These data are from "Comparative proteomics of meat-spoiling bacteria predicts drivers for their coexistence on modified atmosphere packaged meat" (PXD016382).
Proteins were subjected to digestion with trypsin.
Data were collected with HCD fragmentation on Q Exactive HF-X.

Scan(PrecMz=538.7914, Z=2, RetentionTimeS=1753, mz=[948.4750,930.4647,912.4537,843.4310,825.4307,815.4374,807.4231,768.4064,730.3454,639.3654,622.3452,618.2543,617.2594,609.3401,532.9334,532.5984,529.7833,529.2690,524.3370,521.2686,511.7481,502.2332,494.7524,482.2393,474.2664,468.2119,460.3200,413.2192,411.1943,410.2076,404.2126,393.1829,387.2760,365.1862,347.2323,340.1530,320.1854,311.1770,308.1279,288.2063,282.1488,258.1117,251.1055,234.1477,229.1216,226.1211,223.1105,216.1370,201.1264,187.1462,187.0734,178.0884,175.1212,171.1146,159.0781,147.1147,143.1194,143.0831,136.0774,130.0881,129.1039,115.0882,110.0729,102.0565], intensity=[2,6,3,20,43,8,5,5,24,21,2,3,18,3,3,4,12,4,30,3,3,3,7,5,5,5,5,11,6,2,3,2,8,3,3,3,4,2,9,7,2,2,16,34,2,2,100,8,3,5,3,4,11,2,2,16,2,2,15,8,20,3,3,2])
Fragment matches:
147.1147  y1
234.1477  y2
347.2323  y3
460.3200  y4
474.2664  y8^2
502.2332  b4
617.2594  b5
730.3454  b6
843.4310  b7
930.4647  b8
129.1039  y1-18
130.0881  y1-17
216.1370  y2-18
912.4537  b8-18
102.0565  a1
815.4374  a7
529.7833  parent-18^2
Best match: ERTDDLISK
How sure: near certain
Elemental formula: C44H77N13O18
Calculated monoisotopic mass: 1075.5510 Da
Backbone bonds with an ion: 6 of 8
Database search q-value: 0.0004
Order not shown by the fragments: R2-D4